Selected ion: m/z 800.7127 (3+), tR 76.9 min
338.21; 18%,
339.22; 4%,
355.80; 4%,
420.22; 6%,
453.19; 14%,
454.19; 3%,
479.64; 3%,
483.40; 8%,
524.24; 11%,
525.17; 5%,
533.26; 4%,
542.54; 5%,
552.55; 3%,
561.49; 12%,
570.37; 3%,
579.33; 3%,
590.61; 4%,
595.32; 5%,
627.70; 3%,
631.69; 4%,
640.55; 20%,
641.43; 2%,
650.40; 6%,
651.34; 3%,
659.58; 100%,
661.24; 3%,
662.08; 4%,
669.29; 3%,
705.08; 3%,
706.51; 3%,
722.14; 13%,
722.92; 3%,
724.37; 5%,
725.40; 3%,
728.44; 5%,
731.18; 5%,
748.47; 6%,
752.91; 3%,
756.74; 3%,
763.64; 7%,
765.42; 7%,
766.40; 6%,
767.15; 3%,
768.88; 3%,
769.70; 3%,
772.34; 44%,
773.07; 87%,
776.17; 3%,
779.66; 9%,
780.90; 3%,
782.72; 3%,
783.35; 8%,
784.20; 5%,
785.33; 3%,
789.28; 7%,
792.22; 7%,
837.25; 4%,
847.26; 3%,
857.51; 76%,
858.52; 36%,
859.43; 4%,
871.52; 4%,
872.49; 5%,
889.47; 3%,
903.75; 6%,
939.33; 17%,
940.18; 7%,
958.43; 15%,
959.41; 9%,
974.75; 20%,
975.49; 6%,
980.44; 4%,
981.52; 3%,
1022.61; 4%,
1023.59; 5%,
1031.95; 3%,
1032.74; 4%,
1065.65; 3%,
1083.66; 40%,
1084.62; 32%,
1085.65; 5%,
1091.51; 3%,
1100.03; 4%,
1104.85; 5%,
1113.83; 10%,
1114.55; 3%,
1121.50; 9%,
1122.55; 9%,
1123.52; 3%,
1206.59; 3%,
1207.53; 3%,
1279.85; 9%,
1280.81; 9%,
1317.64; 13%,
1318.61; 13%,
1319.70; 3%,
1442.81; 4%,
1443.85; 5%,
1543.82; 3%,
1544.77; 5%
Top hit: (tmt)-GPVSGTEPEPVYSM(ox)EAADYR (prob. 0.99)
Formula: C101[13C]4H159N24[15N]O37S
Share of listed intensity explained: 59%
Cleavages seen: 14 of 19
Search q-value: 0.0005
Protein's organism: Homo sapiens
Precursor neutral mass: 2399.116 Da
Residues the ladder does not order: G1-V3, G5-T6, P8-E9, P10-V11
Labelled peaks: 338.21 = y2; 453.19 = y3; 454.19 = y3 M+1; 483.40 = b3; 524.24 = y4; 525.17 = y4 M+1; 561.49 = y9++; 570.37 = b4; 595.32 = y5; 640.55 = b11++; 659.58 = y11++; 722.14 = b12++; 724.37 = y6; 728.44 = b6; 765.42 = b13++; 772.34 = y13++; 857.51 = b7; 858.52 = b7 M+1; 871.52 = y7; 939.33 = b16++; 958.43 = y8; 974.75 = b17++; 1083.66 = b9; 1084.62 = b9 M+1; 1113.83 = b19++; 1121.50 = y9; 1279.85 = b11; 1317.64 = y11; 1442.81 = b12; 1543.82 = y13

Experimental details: This one is from Homo sapiens. Recorded for this sample: strain: SH-SY5Y; material: cell lysate; extract: streptavidin enrichment of probe-labelled proteins. Digest: trypsin. Peptides were fragmented with CID and the spectra were recorded on Orbitrap Fusion Lumos. The fragment scans are low resolution (about ±0.5 m/z).